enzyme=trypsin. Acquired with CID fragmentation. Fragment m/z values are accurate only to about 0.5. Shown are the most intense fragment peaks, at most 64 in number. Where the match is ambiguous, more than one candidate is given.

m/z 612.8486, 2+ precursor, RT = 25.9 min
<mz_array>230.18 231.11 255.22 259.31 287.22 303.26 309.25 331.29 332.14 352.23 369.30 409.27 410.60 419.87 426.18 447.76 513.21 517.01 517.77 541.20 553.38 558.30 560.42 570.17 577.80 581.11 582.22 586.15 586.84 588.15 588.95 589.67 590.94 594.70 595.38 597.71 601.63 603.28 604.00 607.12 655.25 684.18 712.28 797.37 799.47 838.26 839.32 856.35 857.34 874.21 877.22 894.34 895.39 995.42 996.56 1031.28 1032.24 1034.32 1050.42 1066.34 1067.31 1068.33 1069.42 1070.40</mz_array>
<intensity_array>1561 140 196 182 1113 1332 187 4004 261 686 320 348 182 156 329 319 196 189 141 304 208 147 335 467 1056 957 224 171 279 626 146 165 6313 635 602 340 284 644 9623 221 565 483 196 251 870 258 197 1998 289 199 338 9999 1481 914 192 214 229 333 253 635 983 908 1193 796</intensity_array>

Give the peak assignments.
[(426.18, "y4"), (570.17, "y6"), (684.18, "y7"), (797.37, "y8"), (894.34, "y9"), (447.76, "y9^2"), (331.29, "b1"), (541.20, "b3"), (655.25, "b4"), (712.28, "b5"), (799.47, "b6"), (856.35, "b7"), (1050.42, "b9"), (838.26, "b7-18"), (303.26, "a1"), (604.00, "p-18^2"), (857.34, "b7 isotope"), (895.39, "y9 isotope")]

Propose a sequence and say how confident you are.
[TMT6plex]-TPLNGSGPPR - near certain, 99%

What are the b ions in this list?
b1, b3, b4, b5, b6, b7 and b9.

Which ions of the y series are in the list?
y4, y6, y7, y8 and y9.

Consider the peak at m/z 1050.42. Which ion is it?
The ion b9 gives the peak at m/z 1050.42; it corresponds to the first 9 residues (TPLNGSGPP), charge 1+.